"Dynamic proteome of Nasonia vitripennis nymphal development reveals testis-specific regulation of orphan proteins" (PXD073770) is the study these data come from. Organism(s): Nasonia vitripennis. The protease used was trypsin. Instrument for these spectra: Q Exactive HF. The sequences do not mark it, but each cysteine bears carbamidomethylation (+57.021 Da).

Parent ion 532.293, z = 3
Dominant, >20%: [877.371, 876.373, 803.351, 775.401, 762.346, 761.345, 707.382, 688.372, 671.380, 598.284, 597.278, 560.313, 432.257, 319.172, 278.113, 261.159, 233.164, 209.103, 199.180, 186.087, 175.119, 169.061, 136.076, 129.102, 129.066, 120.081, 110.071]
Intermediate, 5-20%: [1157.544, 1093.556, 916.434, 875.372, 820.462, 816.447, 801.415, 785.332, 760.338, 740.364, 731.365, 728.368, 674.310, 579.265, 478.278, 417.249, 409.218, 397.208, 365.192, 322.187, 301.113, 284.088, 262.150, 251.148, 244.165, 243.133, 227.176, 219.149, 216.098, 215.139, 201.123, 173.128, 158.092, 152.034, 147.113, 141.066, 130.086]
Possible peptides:
- IHNLTQISQQLGSR (near certain)
Modified residues: none | Calculated mass: 1593.8587 Da | Intensity explained: 19% | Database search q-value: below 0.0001 | Observed mass: 1593.857 Da | Order taken from the database: I1-H2, T5-Q6
Labelled peaks: 110.071 [Imm-H], 158.092 [y1-NH3], 175.119 [y1], 251.148 [b2], 262.150 [y2], 319.172 [y3], 365.192 [b3], 432.257 [y4], 478.278 [b4], 560.313 [y5], 688.372 [y6], 707.382 [b6], 775.401 [y7], 820.462 [b7]
Likely co-fragmented peptide: GQDYGMFSR [z=2] - 186.087 [b2], 301.113 [b3], 409.218 [y3], 597.278 [y5], 760.338 [y6], 875.372 [y7]